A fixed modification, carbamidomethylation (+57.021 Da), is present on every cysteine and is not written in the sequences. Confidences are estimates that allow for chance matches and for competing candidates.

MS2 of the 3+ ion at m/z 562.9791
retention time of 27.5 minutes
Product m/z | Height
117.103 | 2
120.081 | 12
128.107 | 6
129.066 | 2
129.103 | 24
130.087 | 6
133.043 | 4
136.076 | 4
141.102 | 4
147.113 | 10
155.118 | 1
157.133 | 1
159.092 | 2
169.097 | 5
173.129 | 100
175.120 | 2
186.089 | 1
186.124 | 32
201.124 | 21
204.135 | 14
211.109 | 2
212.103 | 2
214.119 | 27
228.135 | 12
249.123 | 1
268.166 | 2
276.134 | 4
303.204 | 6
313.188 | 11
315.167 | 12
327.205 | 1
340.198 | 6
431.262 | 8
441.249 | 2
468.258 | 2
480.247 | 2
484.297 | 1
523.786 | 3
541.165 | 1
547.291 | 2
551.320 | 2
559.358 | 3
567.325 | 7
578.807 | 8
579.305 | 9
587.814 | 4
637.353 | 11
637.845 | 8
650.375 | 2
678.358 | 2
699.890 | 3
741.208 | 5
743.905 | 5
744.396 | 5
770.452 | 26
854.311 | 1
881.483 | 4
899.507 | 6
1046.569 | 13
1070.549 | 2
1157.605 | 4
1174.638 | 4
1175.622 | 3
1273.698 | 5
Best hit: TVNVVQFEPNKGAVGK [near certain, 99%]
Modifications: none | Intensity explained: 82% | Source protein: Glycine--tRNA ligase (Gars1, Q9CZD3) | Protein's organism: Mus musculus | Measured neutral mass: 1685.915 Da | Stretches of unproven order: T1-V2, F7-E8, P9-N10, G12-A13
Interpreted peaks: a2+ 173.13 | y2-H2O+ 186.12 | int(VN) 214.12 | y8+ 770.45 | y1-H2O+ 129.10 | b2+ 201.12 | y2+ 204.14 | y10+ 1046.57 | int(VQ) 228.14 | b3+ 315.17 | imm(F) 120.08 | int(VNV) 313.19 | y12++ 637.35 | y1+ 147.11 | y11-NH3++ 579.31 | y11-H2O++ 578.81 | y5+ 431.26 | int(PNKGAV) 567.33 | int(PNK) 340.20 | y3+ 303.20 | y1-NH3+ 130.09 | y12+ 1273.70 | y14++ 743.91 | y11-NH3+ 1157.61 | y11++ 587.81 | y9-H2O+ 881.48 | int(QF) 276.13 | y6+ 559.36 | y10++ 523.79 | int(PNKGA) 468.26 | y9-H2O++ 441.25 | int(PN) 212.10 | int(GA) 129.07 | int(VVQ) 327.21

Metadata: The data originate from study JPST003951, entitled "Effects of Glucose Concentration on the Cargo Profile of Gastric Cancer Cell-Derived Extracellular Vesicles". The sample analysed here came from Mus musculus. Protein digestion was performed with trypsin. Note that the instrument was Q Exactive.